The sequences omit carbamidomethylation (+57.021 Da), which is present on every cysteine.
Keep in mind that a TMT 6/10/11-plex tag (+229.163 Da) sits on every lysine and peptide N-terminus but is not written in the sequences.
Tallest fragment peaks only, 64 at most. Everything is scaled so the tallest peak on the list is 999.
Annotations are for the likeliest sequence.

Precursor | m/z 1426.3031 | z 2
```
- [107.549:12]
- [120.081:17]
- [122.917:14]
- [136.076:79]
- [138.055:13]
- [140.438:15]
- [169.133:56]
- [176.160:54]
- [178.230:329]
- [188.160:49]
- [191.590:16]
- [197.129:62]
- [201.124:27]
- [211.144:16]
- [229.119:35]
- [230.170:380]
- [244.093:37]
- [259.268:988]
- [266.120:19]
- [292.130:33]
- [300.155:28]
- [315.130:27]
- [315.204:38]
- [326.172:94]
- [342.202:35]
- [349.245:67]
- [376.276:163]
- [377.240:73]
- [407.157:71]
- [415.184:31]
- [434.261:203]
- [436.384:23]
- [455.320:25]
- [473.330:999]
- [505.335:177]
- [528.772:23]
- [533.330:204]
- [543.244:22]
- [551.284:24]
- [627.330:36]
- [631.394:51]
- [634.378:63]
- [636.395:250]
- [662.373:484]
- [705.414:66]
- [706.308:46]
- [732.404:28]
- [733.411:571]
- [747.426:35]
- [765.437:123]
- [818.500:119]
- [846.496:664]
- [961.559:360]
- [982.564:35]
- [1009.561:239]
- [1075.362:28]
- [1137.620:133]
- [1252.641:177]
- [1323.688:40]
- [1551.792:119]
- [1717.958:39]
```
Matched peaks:
- 376.276: y1 +K
- 473.330: y2 +P
- 636.395: y3 +Y
- 765.437: y4 +E
- 961.559: y6 +PV
- 377.240: b1 +F
- 434.261: b2 +G
- 533.330: b3 +V
- 662.373: b4 +E
- 733.411: b5 +A
- 846.496: b6 +L
- 1009.561: b7 +Y
- 1137.620: b8 +Q
- 1252.641: b9 +D
- 1323.688: b10 +A
- 1551.792: b12 +LD
- 455.320: y2-H2O
- 747.426: y4-H2O
- 349.245: a1
- 505.335: a3
- 634.378: a4
- 705.414: a5
- 818.500: a6
- 169.133: PV-CO internal
- 197.129: PV internal
- 201.124: VE-CO internal
- 211.144: LP internal
- 229.119: VE internal
- 244.093: QD internal
- 292.130: YQ internal
- 300.155: VEA internal
- 315.130: QDA internal
- 326.172: PVE internal
- 342.202: LDI internal
- 407.157: YQD internal
- 415.184: DALD internal
- 120.081: Imm-F
- 136.076: Imm-Y
- 230.170: whole tag
ID: FGVEALYQDALDILLPVEYPK - very strong
Modifications: only the fixed ones; Chemical formula: C130[13C]8H213N25[15N]2O37; Theoretical neutral mass: 2850.5825 Da; Share of listed intensity explained: 77%; Cleavages seen: 16 of 20; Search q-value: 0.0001; From protein: Trigger factor (tig, P80698); Residues: 58-78; Taxon: Bacillus subtilis; Observed mass: 2850.592 Da; Order not shown by the fragments: L11-D12, P16-V17

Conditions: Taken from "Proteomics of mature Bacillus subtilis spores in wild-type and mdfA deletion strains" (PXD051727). The origin of the sample is Bacillus subtilis PY79. The proteins underwent trypsin digestion. Acquired on Orbitrap Fusion.